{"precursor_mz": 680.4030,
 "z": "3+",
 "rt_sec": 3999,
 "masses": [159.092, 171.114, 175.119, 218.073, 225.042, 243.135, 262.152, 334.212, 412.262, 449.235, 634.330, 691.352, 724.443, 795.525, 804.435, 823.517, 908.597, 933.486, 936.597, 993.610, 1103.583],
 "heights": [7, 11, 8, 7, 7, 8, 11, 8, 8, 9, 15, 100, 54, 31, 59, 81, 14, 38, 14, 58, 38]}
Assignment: RLGVIGAGVIGLELGSVWSR
Est. probability: 0.99
Other contenders: nothing close
Theoretical neutral mass: 2038.1687 Da | Precursor mass error: +9.0 ppm | Share of listed intensity explained: 91% | Bonds covered: 11 of 19 | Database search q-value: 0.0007 | Neutral mass: 2038.187 Da
Matched peaks:
159.092  Imm-W
171.114  int(LG)
175.119  y1
243.135  int(LE)
262.152  y2
334.212  b7++
412.262  b9++
634.330  y5
691.352  y6
724.443  b8
804.435  y7
823.517  b9
908.597  a10
933.486  y8
936.597  b10
993.610  b11
1103.583  y10

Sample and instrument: Digested with trypsin. The mass spectrometer was Q Exactive.